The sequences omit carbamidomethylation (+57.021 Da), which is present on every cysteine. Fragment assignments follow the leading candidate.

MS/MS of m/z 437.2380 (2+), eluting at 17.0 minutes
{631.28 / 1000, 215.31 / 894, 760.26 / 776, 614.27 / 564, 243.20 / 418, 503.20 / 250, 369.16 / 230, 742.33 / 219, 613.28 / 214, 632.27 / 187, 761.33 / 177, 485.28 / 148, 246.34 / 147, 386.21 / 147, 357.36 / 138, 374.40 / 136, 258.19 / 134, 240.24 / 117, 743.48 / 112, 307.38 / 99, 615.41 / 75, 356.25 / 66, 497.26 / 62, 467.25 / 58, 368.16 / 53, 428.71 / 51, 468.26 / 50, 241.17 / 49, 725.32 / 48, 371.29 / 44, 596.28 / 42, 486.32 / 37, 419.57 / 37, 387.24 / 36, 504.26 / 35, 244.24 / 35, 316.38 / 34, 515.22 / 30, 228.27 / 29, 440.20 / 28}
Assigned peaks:
m/z 246.34: y(2) +VK
m/z 374.40: y(3) +Q
m/z 503.20: y(4) +E
m/z 631.28: y(5) +Q
m/z 316.38: y(5)++
m/z 760.26: y(6) +E
m/z 243.20: b(2) +LE
m/z 371.29: b(3) +Q
m/z 228.27: y(2)-H2O
m/z 356.25: y(3)-H2O
m/z 357.36: y(3)-NH3
m/z 485.28: y(4)-H2O
m/z 613.28: y(5)-H2O
m/z 614.27: y(5)-NH3
m/z 307.38: y(5)-H2O++
m/z 742.33: y(6)-H2O
m/z 215.31: a(2)
m/z 504.26: y(4) iso1
m/z 615.41: y(5)-NH3 iso1
m/z 632.27: y(5) iso1
m/z 743.48: y(6)-H2O iso1
m/z 761.33: y(6) iso1
Putative IDs:
1. LEQEQVK (prob. 95%)
Mods: none
Theoretical neutral mass: 872.4603 Da
Precursor mass error: +1.3 ppm
Explained intensity: 82%
Bond coverage: 5 of 6
Taxon: Bacillus subtilis

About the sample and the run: Sample: Bacillus subtilis subsp. subtilis NCIB 3610 = ATCC 6051 = DSM 10. Sample conditions: strain: NCIB 3610; material: pellicle biofilm cells; time: 28 h. The sample was digested using trypsin. MS2 fragmentation method: HCD. Fragments were measured at unit resolution, so match them within 0.5 m/z.